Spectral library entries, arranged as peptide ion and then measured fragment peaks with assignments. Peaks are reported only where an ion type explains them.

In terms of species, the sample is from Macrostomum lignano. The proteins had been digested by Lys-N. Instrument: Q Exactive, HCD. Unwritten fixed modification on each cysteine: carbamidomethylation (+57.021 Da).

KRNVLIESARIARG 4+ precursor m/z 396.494
102.056 10.8 "E immonium", 112.087 6.7 "R-NH3 immonium", 159.077 3.7 "int(SA)", 191.614 7.1 "b(3)-NH3 2+", 215.139 14.9 "y(6) 3+",
241.148 9.2 "b(4)-NH3 2+", 243.134 6.7 "int(IE)", 249.661 4.2 "b(4) 2+", 268.177 7.5 "b(2)-NH3", 303.178 7.1 "y(3)",
365.720 32.4 "y(7) 2+", 382.220 16.1 "b(3)-NH3", 399.248 5.7 "b(3)", 416.263 8.2 "y(4)", 421.236 9.6 "y(8)-H2O 2+",
430.241 63.1 "y(8) 2+", 470.320 9.4 "a(4)", 481.289 21.3 "b(4)-NH3", 485.624 5.1 "y(13) 3+", 486.784 100.0 "y(9) 2+",
498.315 7.6 "b(4)", 543.326 22.7 "y(10) 2+", 555.337 3.8 "y(5)-NH3", 583.405 3.8 "a(5)", 594.373 6.8 "b(5)-NH3",
611.400 6.5 "b(5)", 626.376 3.8 "y(6)-NH3", 713.406 11.8 "y(7)-NH3", 842.449 9.0 "y(8)-NH3"
Posterior probability: 0.99

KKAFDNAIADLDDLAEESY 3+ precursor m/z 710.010
102.056 20.9 "E immonium", 120.081 25.3 "F immonium", 129.103 30.8 "b(2) 2+", 136.076 86.4 "Y immonium", 157.134 6.6 "int(AI-CO)",
173.092 5.1 "int(AE-CO)", 182.081 100.0 "y(1)", 185.129 7.4 "int(AI)", 186.087 3.3 "int(NA)", 199.072 4.9 "int(ES-H2O)",
201.087 15.5 "int(AE)", 201.124 11.0 "int(DL-CO)", 217.082 3.9 "int(ES)", 229.119 13.2 "int(DL)", 230.078 3.4 "int(DN)",
241.082 8.0 "int(EE-H2O)", 251.103 7.8 "y(2)-H2O", 259.093 9.3 "int(EE)", 269.114 54.0 "y(2)", 300.156 10.2 "int(IAD)",
301.115 4.3 "int(DNA)", 328.114 5.2 "int(EES-H2O)", 330.130 4.6 "int(AEE)", 344.146 18.7 "int(DLD)", 346.125 3.4 "int(EES)",
380.145 3.9 "y(3)-H2O", 415.183 9.9 "int(ADLD)", 459.173 7.5 "int(DLDD)", 537.784 5.7 "b(10) 2+", 590.331 3.5 "b(5)",
651.839 3.6 "b(12) 2+", 758.384 4.0 "b(7)-NH3", 765.895 5.9 "b(14) 2+", 775.411 15.0 "b(7)", 801.415 4.4 "b(15) 2+",
888.497 7.7 "b(8)", 959.534 4.6 "b(9)", 1074.560 6.3 "b(10)", 1417.700 3.5 "b(13)"
Posterior probability: 0.99

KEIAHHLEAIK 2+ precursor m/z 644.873
101.108 7.0 "a(1)", 102.056 6.0 "E immonium", 110.072 25.0 "H immonium", 129.103 100.0 "y(1)-H2O", 130.087 28.1 "y(1)-NH3",
147.113 47.5 "y(1)", 240.135 24.1 "b(2)-H2O", 241.119 5.2 "b(2)-NH3", 251.151 4.5 "int(HL)", 258.145 9.4 "b(2)",
260.197 16.2 "y(2)", 314.172 5.5 "int(EIA)", 322.188 4.7 "int(IAH)", 331.234 15.4 "y(3)", 353.219 7.2 "b(3)-H2O",
371.230 9.2 "b(3)", 415.239 5.8 "b(7) 2+", 424.243 6.5 "y(7) 2+", 442.267 9.2 "b(4)", 451.231 9.9 "int(EIAH)",
460.278 10.3 "y(4)", 479.760 19.4 "b(8) 2+", 506.767 6.8 "b(9)-NH3 2+", 515.279 45.2 "b(9) 2+", 516.307 10.4 "y(9) 2+",
551.331 5.5 "a(5)", 571.823 12.3 "b(10) 2+", 573.363 11.7 "y(5)", 579.326 15.6 "b(5)", 580.829 8.9 "y(10) 2+",
710.421 22.7 "y(6)", 716.384 10.0 "b(6)", 829.470 7.7 "b(7)", 847.480 20.2 "y(7)", 918.517 18.8 "y(8)",
958.514 8.7 "b(8)", 1029.551 21.7 "b(9)", 1031.603 12.7 "y(9)", 1142.636 13.3 "b(10)", 1160.647 10.1 "y(10)"
Posterior probability: 0.99

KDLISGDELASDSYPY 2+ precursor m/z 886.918
136.076 19.8 "Y immonium", 159.077 1.0 "int(AS)", 182.082 2.2 "y(1)", 203.067 1.7 "int(SD)", 226.119 1.4 "b(2)-H2O",
244.129 3.0 "b(2)", 261.124 1.3 "y(2)-H2O", 272.088 3.0 "int(SDS-H2O)", 279.134 100.0 "y(2)", 290.099 1.4 "int(SDS)",
339.203 1.0 "b(3)-H2O", 357.214 2.1 "b(3)", 389.129 1.2 "int(SGDE)", 442.198 2.4 "y(3)", 442.302 1.3 "a(4)",
470.298 3.1 "b(4)", 557.332 1.2 "b(5)", 729.380 2.1 "b(7)", 858.421 2.7 "b(8)", 971.506 3.2 "b(9)",
1042.545 3.3 "b(10)", 1244.603 1.3 "b(12)", 1313.624 2.0 "b(13)-H2O", 1331.634 1.5 "b(13)", 1476.689 1.8 "b(14)-H2O",
1494.697 2.5 "b(14)"
Posterior probability: 0.99